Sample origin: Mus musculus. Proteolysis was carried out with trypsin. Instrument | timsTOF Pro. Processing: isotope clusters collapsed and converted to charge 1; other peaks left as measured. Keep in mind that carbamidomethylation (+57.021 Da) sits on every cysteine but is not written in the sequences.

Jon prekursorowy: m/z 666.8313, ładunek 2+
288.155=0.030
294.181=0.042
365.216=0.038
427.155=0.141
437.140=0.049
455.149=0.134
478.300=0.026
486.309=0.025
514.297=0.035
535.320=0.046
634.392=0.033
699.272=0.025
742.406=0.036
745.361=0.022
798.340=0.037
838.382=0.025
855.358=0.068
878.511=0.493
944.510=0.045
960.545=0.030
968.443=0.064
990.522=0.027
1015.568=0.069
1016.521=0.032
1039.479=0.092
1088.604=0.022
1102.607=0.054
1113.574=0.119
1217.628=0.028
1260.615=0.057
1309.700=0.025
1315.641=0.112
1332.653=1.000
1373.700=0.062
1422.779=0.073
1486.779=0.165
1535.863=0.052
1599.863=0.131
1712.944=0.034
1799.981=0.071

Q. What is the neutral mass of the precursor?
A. It is 1331.648 Da, since (m/z − 1.00728) × 2 gives that value.

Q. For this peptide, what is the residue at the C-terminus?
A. Lysine, symbol K.

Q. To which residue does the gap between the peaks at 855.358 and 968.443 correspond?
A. Gap 113.085: leucine or isoleucine (L/I), residue mass 113.084.

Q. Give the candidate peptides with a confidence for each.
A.
  DDSHPFVGLAFK (very high, 99%)

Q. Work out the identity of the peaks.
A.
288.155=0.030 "n/a"
294.181=0.042 "y2"
365.216=0.038 "y3"
427.155=0.141 "a4"
437.140=0.049 "b4-H2O"
455.149=0.134 "b4"
478.300=0.026 "y4"
486.309=0.025 "n/a"
514.297=0.035 "int. PFVGL"
535.320=0.046 "y5"
634.392=0.033 "y6"
699.272=0.025 "b6"
742.406=0.036 "n/a"
745.361=0.022 "n/a"
798.340=0.037 "b7"
838.382=0.025 "n/a"
855.358=0.068 "b8"
878.511=0.493 "y8"
944.510=0.045 "n/a"
960.545=0.030 "n/a"
968.443=0.064 "b9"
990.522=0.027 "n/a"
1015.568=0.069 "y9"
1016.521=0.032 "n/a"
1039.479=0.092 "b10"
1088.604=0.022 "n/a"
1102.607=0.054 "y10"
1113.574=0.119 "n/a"
1217.628=0.028 "y11"
1260.615=0.057 "n/a"
1309.700=0.025 "n/a"
1315.641=0.112 "n/a"
1332.653=1.000 "prec"
1373.700=0.062 "n/a"
1422.779=0.073 "n/a"
1486.779=0.165 "n/a"
1535.863=0.052 "n/a"
1599.863=0.131 "n/a"
1712.944=0.034 "n/a"
1799.981=0.071 "n/a"